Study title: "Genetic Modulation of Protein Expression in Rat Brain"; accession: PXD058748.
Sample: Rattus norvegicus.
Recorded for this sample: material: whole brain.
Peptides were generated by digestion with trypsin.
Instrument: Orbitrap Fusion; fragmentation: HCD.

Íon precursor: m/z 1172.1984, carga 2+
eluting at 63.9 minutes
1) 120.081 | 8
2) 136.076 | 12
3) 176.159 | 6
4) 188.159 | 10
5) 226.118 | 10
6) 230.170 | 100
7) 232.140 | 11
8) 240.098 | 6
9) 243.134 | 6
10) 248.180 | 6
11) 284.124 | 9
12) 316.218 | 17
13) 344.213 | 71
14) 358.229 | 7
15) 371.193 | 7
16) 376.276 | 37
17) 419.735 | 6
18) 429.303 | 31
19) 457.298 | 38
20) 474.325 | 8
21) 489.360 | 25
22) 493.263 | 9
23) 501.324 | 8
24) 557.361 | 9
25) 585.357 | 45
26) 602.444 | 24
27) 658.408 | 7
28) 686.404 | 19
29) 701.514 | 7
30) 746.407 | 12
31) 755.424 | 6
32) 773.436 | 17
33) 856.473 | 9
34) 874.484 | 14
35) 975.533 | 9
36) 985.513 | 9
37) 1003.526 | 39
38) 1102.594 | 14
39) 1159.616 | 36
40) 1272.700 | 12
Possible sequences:
#1 [TMT6plex]-NLQTSTEVGLIEQVLLK[TMT6plex] (99%)
Mods: a TMT 6/10/11-plex tag on the N-terminus and a TMT 6/10/11-plex tag on K17
Matched intensity: 83%
Backbone bonds with an ion: 14 of 16
From protein: Neurobeachin (Nbea, A0A8I6AP41)
Position in protein: 142-158
Organism: Rattus norvegicus
Residues the ladder does not order: I11-Q13
Assignments:
230.17 → intact tag
243.13 → internal-IE
316.22 → a1
344.21 → b1
371.19 → internal-IEQ
376.28 → y1
429.30 → a2
457.30 → b2
489.36 → y2
557.36 → a3
585.36 → b3
602.44 → y3
658.41 → a4
686.40 → b4
701.51 → y4
755.42 → b5-H2O
773.44 → b5
856.47 → b6-H2O
874.48 → b6
975.53 → a7
985.51 → b7-H2O
1003.53 → b7
1102.59 → b8
1159.62 → b9
1272.70 → b10